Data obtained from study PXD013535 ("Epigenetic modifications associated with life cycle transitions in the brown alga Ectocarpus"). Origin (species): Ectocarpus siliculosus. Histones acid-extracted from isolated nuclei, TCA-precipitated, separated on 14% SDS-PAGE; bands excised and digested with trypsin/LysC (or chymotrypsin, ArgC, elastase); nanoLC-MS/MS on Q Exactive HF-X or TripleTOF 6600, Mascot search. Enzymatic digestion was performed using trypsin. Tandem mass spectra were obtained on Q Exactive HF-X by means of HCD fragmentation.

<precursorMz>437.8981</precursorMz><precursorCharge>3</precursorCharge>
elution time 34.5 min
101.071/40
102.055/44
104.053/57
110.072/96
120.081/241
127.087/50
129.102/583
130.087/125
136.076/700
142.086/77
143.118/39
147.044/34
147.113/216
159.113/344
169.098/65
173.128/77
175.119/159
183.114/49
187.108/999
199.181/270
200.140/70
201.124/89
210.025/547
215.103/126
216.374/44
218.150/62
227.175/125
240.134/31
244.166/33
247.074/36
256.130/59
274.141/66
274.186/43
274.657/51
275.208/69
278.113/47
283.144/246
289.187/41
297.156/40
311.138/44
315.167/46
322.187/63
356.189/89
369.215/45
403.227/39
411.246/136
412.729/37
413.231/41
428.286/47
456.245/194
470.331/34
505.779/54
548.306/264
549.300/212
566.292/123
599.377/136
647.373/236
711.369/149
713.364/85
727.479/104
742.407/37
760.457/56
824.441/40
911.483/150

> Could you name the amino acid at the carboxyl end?
R (arginine).

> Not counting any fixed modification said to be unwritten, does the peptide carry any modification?
The answer is no.

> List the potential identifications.
DVSVSLYHHVR
Reliability: confident, 99%

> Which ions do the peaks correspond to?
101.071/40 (?)
102.055/44 (?)
104.053/57 (?)
110.072/96 (imm H)
120.081/241 (?)
127.087/50 (?)
129.102/583 (?)
130.087/125 (?)
136.076/700 (imm Y)
142.086/77 (?)
143.118/39 (?)
147.044/34 (?)
147.113/216 (?)
159.113/344 (?)
169.098/65 (?)
173.128/77 (int. SL-CO)
175.119/159 (y1)
183.114/49 (int. SL-H2O)
187.108/999 (a2)
199.181/270 (?)
200.140/70 (?)
201.124/89 (int. SL)
210.025/547 (?)
215.103/126 (b2)
216.374/44 (?)
218.150/62 (?)
227.175/125 (?)
240.134/31 (?)
244.166/33 (?)
247.074/36 (?)
256.130/59 (?)
274.141/66 (a3)
274.186/43 (y2)
274.657/51 (y4++)
275.208/69 (?)
278.113/47 (?)
283.144/246 (?)
289.187/41 (?)
297.156/40 (?)
311.138/44 (?)
315.167/46 (?)
322.187/63 (?)
356.189/89 (y5++)
369.215/45 (?)
403.227/39 (?)
411.246/136 (y3)
412.729/37 (y6++)
413.231/41 (?)
428.286/47 (?)
456.245/194 (y7++)
470.331/34 (?)
505.779/54 (y8++)
548.306/264 (y4)
549.300/212 (y9++)
566.292/123 (?)
599.377/136 (?)
647.373/236 (?)
711.369/149 (y5)
713.364/85 (?)
727.479/104 (?)
742.407/37 (?)
760.457/56 (?)
824.441/40 (y6)
911.483/150 (y7)